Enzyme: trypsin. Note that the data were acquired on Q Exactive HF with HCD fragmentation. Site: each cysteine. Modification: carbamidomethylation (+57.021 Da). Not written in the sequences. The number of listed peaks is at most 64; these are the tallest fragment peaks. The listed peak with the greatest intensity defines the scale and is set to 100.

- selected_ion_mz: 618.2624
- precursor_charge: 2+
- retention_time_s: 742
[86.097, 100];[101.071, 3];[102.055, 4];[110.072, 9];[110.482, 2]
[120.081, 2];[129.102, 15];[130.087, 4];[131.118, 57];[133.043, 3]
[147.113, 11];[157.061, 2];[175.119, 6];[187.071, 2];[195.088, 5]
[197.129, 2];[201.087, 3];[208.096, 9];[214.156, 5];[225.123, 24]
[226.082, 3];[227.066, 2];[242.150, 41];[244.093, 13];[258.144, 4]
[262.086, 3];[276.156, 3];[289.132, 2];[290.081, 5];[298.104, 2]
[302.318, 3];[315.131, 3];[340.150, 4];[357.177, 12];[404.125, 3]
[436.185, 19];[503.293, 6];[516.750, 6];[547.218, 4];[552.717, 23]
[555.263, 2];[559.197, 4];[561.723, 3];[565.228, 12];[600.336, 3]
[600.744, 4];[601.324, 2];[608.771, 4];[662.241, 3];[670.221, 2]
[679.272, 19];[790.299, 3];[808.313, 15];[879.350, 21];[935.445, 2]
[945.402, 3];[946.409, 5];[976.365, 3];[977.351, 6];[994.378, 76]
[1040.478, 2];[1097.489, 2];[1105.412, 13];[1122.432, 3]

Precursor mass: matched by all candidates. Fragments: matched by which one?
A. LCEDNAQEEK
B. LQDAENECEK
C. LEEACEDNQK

LQDAENECEK, option B.

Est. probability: 0.99
Assigned peaks: 86.097: imm. L/I | 101.071: imm. Q | 102.055: imm. E | 129.102: y(1)-H2O | 130.087: y(1)-NH3 | 133.043: imm. C(cam) | 147.113: y(1) | 187.071: internal DA | 201.087: internal AE | 214.156: a(2) | 225.123: b(2)-NH3 | 242.150: b(2) | 244.093: internal QD | 258.144: y(2)-H2O | 262.086: internal EC-CO | 276.156: y(2) | 290.081: internal EC | 315.131: internal QDA | 340.150: b(3)-NH3 | 357.177: b(3) | 404.125: internal NEC | 436.185: y(3) | 547.218: y(4)-H2O | 552.717: y(9)-H2O++ | 561.723: y(9)++ | 565.228: y(4) | 662.241: y(5)-NH3 | 679.272: y(5) | 790.299: y(6)-H2O | 808.313: y(6) | 879.350: y(7) | 976.365: y(8)-H2O | 977.351: y(8)-NH3 | 994.378: y(8) | 1105.412: y(9)-NH3 | 1122.432: y(9)